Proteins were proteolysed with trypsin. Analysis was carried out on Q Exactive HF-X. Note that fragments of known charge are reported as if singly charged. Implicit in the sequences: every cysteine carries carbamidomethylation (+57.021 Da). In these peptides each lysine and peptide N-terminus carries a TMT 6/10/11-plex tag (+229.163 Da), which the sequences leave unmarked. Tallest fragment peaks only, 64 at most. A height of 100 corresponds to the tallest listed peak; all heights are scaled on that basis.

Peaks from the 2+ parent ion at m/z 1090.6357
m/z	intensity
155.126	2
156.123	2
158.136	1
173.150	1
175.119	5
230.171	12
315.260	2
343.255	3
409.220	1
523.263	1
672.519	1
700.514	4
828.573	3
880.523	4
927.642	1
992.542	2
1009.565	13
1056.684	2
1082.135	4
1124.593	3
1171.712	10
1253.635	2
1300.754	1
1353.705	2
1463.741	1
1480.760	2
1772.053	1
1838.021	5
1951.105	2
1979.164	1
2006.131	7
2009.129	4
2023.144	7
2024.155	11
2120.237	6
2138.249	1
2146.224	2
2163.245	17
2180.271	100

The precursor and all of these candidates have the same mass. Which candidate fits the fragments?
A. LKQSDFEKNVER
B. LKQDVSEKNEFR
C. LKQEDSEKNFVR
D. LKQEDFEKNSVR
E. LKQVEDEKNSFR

LKQVEDEKNSFR (E). Matches (b and y ions) = 7 for A, 7 for B, 8 for C, 7 for D and 17 for E.

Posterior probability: 99%
Peak assignments:
mz,ion
175.119,y1
230.171,intact tag
315.260,a1
343.255,b1
409.220,y3
523.263,y4
672.519,a2
700.514,b2
828.573,b3
880.523,y5
927.642,b4
992.542,y6-NH3
1009.565,y6
1056.684,b5
1082.135,prec-NH3++
1124.593,y7
1171.712,b6
1253.635,y8
1300.754,b7
1463.741,y10-NH3
1480.760,y10
1772.053,b9
1838.021,y11
2180.271,prec